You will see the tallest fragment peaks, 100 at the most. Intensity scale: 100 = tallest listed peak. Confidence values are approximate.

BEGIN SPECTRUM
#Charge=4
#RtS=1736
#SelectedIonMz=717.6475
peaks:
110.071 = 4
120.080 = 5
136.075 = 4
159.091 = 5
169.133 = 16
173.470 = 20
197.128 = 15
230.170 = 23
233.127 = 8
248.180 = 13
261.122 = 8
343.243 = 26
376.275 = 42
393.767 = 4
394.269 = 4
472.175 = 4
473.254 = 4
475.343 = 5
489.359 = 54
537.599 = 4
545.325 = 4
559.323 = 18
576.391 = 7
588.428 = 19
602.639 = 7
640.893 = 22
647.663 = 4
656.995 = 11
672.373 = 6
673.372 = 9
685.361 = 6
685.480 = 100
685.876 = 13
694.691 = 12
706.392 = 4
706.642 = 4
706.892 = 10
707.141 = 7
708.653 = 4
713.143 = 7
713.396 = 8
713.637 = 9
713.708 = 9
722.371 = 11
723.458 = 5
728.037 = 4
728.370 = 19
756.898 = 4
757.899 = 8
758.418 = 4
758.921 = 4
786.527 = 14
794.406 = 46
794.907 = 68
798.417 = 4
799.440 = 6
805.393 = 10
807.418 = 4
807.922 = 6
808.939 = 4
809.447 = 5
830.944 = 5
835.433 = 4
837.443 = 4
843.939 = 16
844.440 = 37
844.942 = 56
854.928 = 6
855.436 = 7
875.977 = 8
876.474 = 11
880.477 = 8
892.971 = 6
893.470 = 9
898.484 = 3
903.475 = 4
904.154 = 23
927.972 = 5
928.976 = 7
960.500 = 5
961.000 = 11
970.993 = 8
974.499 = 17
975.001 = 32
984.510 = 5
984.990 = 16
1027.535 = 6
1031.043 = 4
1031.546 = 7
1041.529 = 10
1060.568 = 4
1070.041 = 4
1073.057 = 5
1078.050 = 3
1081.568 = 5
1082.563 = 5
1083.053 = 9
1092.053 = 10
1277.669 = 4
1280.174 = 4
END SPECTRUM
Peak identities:
136.075,immonium Y
159.091,immonium W
230.170,intact tag
343.243,y(4)^2+
376.275,y(1)
393.767,y(5)^2+
473.254,b(2)
489.359,y(2)
559.323,b(5)^2+
588.428,y(3)
672.373,b(7)^2+
685.480,y(4)
713.143,prec-H2O^4+
713.396,prec-NH3^4+
786.527,y(5)
805.393,b(9)^2+
854.928,b(10)^2+
855.436,b(10)^2+ 13C
875.977,y(13)^2+
876.474,y(13)^2+ 13C
984.990,b(12)^2+
1041.529,b(13)^2+
1083.053,b(14)-H2O^2+
1092.053,b(14)^2+
Interpretation: (tmt)-NEWTK(tmt)PEEDVPYLTPVLK(tmt) and a sodium ion in place of a proton (+21.982 Da), position not fixed by the fragments
Match confidence: fairly high

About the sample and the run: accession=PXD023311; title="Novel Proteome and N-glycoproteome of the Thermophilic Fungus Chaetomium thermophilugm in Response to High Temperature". The sample analysed here came from Thermochaetoides thermophila. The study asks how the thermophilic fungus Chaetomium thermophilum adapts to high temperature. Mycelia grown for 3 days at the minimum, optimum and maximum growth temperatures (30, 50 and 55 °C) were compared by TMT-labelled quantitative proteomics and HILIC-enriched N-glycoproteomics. Conditions of this sample: strain: CGMCC 3.17990; material: mycelium; medium: CCM medium; time: 3 days growth; temperature: 30, 50 and 55 °C mixed in one TMT set; fraction: 2. Protease used: trypsin. Acquisition details: instrument Q Exactive Plus, fragmentation HCD.